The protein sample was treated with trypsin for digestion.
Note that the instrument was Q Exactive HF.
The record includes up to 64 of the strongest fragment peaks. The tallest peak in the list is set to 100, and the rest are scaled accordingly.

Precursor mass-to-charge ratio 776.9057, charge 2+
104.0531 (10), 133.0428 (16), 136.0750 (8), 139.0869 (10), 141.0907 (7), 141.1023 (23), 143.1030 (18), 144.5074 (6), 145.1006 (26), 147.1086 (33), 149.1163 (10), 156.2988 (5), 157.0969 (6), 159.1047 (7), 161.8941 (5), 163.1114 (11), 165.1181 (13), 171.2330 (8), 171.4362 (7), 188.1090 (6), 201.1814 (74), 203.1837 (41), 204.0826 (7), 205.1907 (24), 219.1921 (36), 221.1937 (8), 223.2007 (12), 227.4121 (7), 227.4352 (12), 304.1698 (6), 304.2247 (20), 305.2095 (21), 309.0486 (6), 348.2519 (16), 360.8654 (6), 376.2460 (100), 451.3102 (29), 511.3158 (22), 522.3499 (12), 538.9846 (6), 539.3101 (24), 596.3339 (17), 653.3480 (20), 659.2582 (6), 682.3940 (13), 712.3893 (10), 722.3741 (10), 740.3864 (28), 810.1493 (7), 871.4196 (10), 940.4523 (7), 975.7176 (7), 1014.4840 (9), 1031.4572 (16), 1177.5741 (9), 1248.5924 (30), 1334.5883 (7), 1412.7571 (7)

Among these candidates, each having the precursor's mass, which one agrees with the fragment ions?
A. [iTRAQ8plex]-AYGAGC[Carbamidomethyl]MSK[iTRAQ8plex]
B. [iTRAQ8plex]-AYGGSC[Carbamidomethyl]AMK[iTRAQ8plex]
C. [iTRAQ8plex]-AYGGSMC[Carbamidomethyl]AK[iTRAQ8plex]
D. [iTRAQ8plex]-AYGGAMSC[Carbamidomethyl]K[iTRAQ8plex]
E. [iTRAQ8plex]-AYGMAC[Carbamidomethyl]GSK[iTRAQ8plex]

[iTRAQ8plex]-AYGGSMC[Carbamidomethyl]AK[iTRAQ8plex], labeled C. For the b and y ions, the match counts are 6 for A, 8 for B, 12 for C, 7 for D and 6 for E.

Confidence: very strong, 99%
Assignments: 104.05 -> Imm-M; 133.04 -> Imm-C(cam); 136.08 -> Imm-Y; 305.21 -> intact tag; 348.25 -> a(1)+; 376.25 -> b(1)+; 451.31 -> y(1)+; 511.32 -> a(2)+; 522.35 -> y(2)+; 539.31 -> b(2)+; 596.33 -> b(3)+; 653.35 -> b(4)+; 682.39 -> y(3)+; 712.39 -> a(5)+; 722.37 -> b(5)-H2O+; 740.39 -> b(5)+; 871.42 -> b(6)+; 940.45 -> y(6)-NH3+; 1014.48 -> y(7)+; 1031.46 -> b(7)+; 1177.57 -> y(8)+